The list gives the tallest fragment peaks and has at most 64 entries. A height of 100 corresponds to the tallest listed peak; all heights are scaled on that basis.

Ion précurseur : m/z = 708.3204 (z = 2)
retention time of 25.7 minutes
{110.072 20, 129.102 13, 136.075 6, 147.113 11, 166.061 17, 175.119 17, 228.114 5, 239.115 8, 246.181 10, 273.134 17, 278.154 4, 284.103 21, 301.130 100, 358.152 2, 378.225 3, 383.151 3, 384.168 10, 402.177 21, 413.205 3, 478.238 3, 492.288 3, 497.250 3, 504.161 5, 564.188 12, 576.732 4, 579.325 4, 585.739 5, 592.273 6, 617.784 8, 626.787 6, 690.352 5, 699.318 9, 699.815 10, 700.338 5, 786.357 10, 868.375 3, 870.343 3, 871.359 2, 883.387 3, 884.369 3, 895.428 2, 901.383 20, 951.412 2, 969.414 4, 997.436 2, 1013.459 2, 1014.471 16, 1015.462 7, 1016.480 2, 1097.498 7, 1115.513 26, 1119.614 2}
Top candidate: YHTIN(+0.98)GHNCEVK [near certain, 98%]
PTMs: deamidation on N5; Error: -2.6 ppm; Share of listed intensity explained: 71%; Observed mass: 1414.626 Da; Order not fixed by the main ion series: G6-H7, C9-E10
Peak annotations:
147.113  y1
246.181  y2
478.238  y4
592.273  y5
786.357  y7
901.383  y8
1014.471  y9
1115.513  y10
626.787  y11^2
301.130  b2
402.177  b3
585.739  b10^2
129.102  y1-H2O
997.436  y9-NH3
1097.498  y10-H2O
617.784  y11-H2O^2
384.168  b3-H2O
497.250  b4-H2O
576.732  b10-H2O^2
273.134  a2
699.318  prec-H2O^2
699.815  prec-NH3^2
239.115  int(HT)
110.072  immonium H
136.075  immonium Y

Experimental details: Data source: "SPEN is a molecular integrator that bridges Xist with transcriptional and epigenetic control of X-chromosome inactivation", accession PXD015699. Sample species: Mus musculus. Digestion was done with trypsin. How were the spectra acquired? On Q Exactive HF-X, using HCD.